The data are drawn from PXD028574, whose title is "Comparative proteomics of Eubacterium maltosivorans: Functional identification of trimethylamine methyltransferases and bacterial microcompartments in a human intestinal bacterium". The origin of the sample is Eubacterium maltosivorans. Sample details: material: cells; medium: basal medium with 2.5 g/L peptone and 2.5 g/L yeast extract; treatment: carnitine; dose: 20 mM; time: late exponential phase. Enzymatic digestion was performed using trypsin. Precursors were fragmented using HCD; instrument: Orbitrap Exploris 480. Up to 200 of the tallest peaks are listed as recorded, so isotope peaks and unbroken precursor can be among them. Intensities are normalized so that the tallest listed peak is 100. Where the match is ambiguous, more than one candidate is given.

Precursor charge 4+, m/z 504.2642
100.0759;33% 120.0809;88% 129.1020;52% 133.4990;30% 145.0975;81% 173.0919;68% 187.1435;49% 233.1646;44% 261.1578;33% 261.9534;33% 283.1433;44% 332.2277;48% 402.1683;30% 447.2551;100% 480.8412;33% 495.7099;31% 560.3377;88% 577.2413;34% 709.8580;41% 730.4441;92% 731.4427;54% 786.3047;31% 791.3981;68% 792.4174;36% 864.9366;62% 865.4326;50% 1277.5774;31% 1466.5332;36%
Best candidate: ATLFYDKDCNLGLLDGKK
Probability: 90%
Modified residues: none
Elemental formula: C90H144N22O28S
Calculated mass: 2013.0241 Da
Precursor error: +1.8 ppm
Labelled peaks:
332.2277 y3 +GKK
447.2551 y4 +D
560.3377 y5 +L
730.4441 y7 +GL
791.3981 y14^2+
864.9366 y15^2+ +F
173.0919 b2 +AT
129.1020 y1-H2O
145.0975 a2
233.1646 LF-CO internal
261.1578 LF internal
120.0809 immonium F
731.4427 y7 M+1
865.4326 y15^2+ M+1